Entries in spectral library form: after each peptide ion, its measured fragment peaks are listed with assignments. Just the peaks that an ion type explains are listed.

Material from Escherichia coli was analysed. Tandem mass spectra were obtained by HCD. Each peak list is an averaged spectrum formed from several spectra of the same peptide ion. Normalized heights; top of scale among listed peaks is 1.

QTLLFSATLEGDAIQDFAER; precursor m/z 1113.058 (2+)
175.120  0.35 (y1)
197.129  0.21 (int TL-H2O)
212.103  0.41 (b2-H2O)
213.087  0.24 (b2-NH3)
215.139  0.44 (int TL)
230.114  0.94 (b2)
243.135  0.24 (int LE)
325.188  0.44 (b3-H2O)
326.171  0.24 (b3-NH3)
343.199  0.51 (b3)
344.183  0.98 (int TLE)
439.255  0.38 (b4-NH3)
456.282  0.28 (b4)
522.269  0.54 (y4)
586.325  0.21 (b5-NH3)
765.354  0.35 (y6)
878.437  0.25 (y7)
949.475  0.62 (y8)
1104.546  0.30 (p-NH3 2+)
1121.524  1.00 (y10)
1250.569  0.93 (y11)
1363.652  0.61 (y12)
1464.701  0.78 (y13)
1535.732  0.51 (y14)
1622.766  1.00 (y15)
1769.840  0.80 (y16)
Match confidence: firm

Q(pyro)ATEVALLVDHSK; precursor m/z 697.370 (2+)
102.056  0.42 (imm(E))
110.072  0.33 (imm(H))
129.103  0.60 (y1-H2O)
147.113  0.24 (y1)
284.125  0.38 (b3)
371.204  0.33 (y3)
395.157  0.75 (b4-H2O)
413.167  0.68 (b4)
486.232  0.30 (y4)
512.235  0.51 (b5)
583.269  0.43 (b6)
585.301  0.38 (y5)
811.470  0.51 (y7)
882.508  1.00 (y8)
981.575  0.22 (y9)
Match confidence: firm

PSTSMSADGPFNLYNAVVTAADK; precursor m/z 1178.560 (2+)
167.081  0.12 (b2-H2O)
185.092  0.14 (b2)
244.129  0.06 (y2-H2O)
262.139  0.29 (y2)
268.129  0.31 (b3-H2O)
286.139  0.15 (b3)
333.177  0.41 (y3)
355.161  0.29 (b4-H2O)
373.172  0.29 (b4)
404.214  0.45 (y4)
476.221  0.06 (a5)
486.202  0.22 (b5-H2O)
504.213  0.18 (b5)
505.262  1.00 (y5)
573.233  0.14 (b6-H2O)
591.243  0.14 (b6)
604.330  0.80 (y6)
634.286  0.06 (a7)
644.272  0.17 (b7-H2O)
662.280  0.13 (b7)
703.399  0.32 (y7)
759.295  0.13 (b8-H2O)
774.436  0.29 (y8)
777.307  0.75 (b8)
816.316  0.07 (b9-H2O)
834.328  0.10 (b9)
888.479  0.43 (y9)
1051.542  0.54 (y10)
1078.450  0.09 (b11)
1164.629  0.27 (y11)
1169.558  0.12 (p-H2O 2+)
1192.494  0.11 (b12)
1278.669  0.24 (y12)
1305.580  0.16 (b13)
1425.733  0.07 (y13)
1468.642  0.07 (b14)
1522.790  0.40 (y14)
1562.792  0.06 (y15-NH3)
1579.813  0.83 (y15)
1653.727  0.08 (b16)
1694.840  0.45 (y16)
1752.791  0.09 (b17)
1765.877  0.24 (y17)
1851.865  0.07 (b18)
1852.903  0.38 (y18)
1983.959  0.08 (y19)
Match confidence: firm

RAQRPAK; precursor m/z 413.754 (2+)
112.087  0.13 (imm(R-NH3))
129.102  0.57 (y1-H2O)
130.087  0.27 (y1-NH3)
147.113  0.74 (y1)
211.120  0.07 (b2-NH3)
218.150  0.12 (y2)
228.146  0.12 (b2)
248.143  0.12 (b4-NH3 2+)
256.656  0.23 (b4 2+)
296.669  0.07 (b5-NH3 2+)
315.203  0.22 (y3)
356.204  0.19 (b3)
405.241  1.00 (p-NH3 2+)
495.279  0.39 (b4-NH3)
599.364  0.12 (y5)
653.376  0.09 (y6-NH3)
663.369  0.11 (b6-NH3)
670.400  0.29 (y6)
680.389  0.08 (b6)
Match confidence: firm